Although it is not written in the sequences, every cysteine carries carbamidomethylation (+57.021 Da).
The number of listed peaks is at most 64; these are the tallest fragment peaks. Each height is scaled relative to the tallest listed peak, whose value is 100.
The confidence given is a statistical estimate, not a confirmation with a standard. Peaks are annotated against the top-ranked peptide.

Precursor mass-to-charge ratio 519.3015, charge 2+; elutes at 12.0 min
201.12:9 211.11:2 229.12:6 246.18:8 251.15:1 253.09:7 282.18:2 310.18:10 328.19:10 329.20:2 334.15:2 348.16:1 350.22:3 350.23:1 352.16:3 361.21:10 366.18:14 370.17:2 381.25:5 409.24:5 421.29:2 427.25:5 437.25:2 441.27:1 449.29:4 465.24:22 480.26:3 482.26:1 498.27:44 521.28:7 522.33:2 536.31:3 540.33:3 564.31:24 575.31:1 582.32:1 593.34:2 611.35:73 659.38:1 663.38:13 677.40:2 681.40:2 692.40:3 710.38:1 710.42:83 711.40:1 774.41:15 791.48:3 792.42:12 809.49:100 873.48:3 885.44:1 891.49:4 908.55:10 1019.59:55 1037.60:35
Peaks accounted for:
- 246.18: y2
- 361.21: y3
- 498.27: y4
- 611.35: y5
- 710.42: y6
- 809.49: y7
- 908.55: y8
- 229.12: b2
- 328.19: b3
- 427.25: b4
- 540.33: b5
- 677.40: b6
- 792.42: b7
- 891.49: b8
- 480.26: y4-H2O
- 593.34: y5-H2O
- 692.40: y6-H2O
- 791.48: y7-H2O
- 211.11: b2-H2O
- 310.18: b3-H2O
- 409.24: b4-H2O
- 522.33: b5-H2O
- 659.38: b6-H2O
- 774.41: b7-H2O
- 873.48: b8-H2O
- 201.12: a2
- 1037.60: precursor
- 251.15: int. LH
- 253.09: int. HD
- 350.22: int. VLH
- 352.16: int. HDV
- 366.18: int. LHD
- 449.29: int. VVLH
- 465.24: int. VLHD
Plausible peptides:
1. EVVVLHDVK, confident, 99%
Modified residues: none
Calculated monoisotopic mass: 1036.5917 Da
Error: -3.1 ppm
Share of listed intensity explained: 80%
Protein: RNA polymerase, sigma-24 subunit, ECF subfamily (Amuc_0459, B2UNI5)
Organism: Akkermansia muciniphila

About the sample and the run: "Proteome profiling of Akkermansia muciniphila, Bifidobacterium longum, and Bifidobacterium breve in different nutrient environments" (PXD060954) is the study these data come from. This sample is of Akkermansia muciniphila ATCC BAA-835 origin. Experimental condition: strain: ATCC BAA-835; treatment: monoculture; medium: BHI base medium; material: cell pellet; time: 24 h. The enzyme used for digestion was trypsin. Instrument | timsTOF Pro.